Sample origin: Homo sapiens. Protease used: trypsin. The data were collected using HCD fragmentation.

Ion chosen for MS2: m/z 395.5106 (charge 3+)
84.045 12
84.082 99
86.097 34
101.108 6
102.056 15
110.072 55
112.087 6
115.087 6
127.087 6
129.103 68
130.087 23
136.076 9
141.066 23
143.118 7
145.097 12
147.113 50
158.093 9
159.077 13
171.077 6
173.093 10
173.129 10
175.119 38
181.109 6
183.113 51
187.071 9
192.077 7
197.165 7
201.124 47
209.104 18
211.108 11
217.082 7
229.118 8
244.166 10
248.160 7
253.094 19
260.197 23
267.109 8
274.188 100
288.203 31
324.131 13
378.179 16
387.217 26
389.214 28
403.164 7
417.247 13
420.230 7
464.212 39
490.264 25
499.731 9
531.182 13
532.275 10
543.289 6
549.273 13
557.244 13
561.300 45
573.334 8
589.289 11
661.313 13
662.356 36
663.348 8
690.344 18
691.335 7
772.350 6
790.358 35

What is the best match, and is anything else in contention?
ADAHEEDELR
Est. probability: 0.99
Alternative assignments: none close

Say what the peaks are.
imm(H) (110.072); y7++ (464.212); y1 (175.119); y6 (790.358); imm(L/I) (86.097); y2 (288.203); imm(E) (102.056); y5 (661.313); a2 (159.077); y9++ (557.244); int DAH (324.131); y3 (417.247); imm(E-H2O) (84.045); y4 (532.275); b2 (187.071); y1-NH3 (158.093); y8++ (499.731); imm(R-NH3) (112.087); y6-H2O (772.350)